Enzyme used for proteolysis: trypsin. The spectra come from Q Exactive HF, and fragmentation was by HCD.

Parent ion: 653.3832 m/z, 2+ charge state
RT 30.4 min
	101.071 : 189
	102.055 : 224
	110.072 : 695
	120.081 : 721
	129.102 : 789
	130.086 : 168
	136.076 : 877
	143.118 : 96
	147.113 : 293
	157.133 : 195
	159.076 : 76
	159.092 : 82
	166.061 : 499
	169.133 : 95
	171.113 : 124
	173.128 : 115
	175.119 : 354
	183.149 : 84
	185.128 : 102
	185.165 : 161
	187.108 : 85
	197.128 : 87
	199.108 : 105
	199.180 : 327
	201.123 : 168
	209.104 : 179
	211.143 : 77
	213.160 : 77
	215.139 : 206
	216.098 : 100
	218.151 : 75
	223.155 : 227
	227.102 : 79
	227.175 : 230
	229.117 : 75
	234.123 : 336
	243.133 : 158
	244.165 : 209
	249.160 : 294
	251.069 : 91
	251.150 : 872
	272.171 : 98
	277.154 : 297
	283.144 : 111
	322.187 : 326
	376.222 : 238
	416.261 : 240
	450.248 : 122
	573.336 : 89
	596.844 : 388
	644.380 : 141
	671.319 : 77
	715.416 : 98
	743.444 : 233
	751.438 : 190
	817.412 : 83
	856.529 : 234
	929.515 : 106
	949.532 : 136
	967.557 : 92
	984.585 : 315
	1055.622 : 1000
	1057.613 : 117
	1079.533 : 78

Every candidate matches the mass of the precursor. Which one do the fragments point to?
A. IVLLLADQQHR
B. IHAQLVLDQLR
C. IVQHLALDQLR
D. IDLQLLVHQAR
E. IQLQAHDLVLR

The answer is B, IHAQLVLDQLR. Count of matched b and y ions: 3 for A, 11 for B, 6 for C, 3 for D and 2 for E.

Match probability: 0.99
Fragment annotation: 101.07 [immonium Q], 110.07 [immonium H], 175.12 [y1], 223.16 [a2], 251.15 [b2], 322.19 [b3], 416.26 [y3], 450.25 [b4], 596.84 [y10(2+)], 644.38 [y5], 743.44 [y6], 856.53 [y7], 967.56 [y8-NH3], 984.59 [y8], 1055.62 [y9]